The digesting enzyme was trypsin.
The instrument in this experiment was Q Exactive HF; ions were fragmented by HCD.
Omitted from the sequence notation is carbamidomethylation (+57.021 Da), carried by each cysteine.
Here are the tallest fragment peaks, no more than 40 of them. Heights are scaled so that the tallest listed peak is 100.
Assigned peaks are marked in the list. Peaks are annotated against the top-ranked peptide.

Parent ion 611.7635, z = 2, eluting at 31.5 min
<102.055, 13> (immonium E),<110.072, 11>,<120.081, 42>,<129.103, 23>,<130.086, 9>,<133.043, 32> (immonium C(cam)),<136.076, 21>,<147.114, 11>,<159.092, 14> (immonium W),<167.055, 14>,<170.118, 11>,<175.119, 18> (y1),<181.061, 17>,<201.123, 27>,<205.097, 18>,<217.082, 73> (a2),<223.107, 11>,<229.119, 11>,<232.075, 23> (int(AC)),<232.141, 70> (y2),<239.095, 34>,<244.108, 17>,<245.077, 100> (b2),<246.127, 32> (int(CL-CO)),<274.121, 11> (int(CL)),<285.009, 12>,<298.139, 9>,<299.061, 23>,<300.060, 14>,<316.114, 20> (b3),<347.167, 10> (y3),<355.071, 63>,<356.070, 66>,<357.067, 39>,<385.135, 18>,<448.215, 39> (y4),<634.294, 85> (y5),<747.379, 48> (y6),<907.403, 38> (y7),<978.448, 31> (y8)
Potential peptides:
1. DEACLWTDGR [near certain]
Molecular formula: C50H75N15O19S
Calculated mass: 1221.5084 Da
Intensity explained: 56%
Cleavages seen: 8 of 9
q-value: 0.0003
Precursor neutral mass: 1221.512 Da
Order not fixed by the main ion series: D1-E2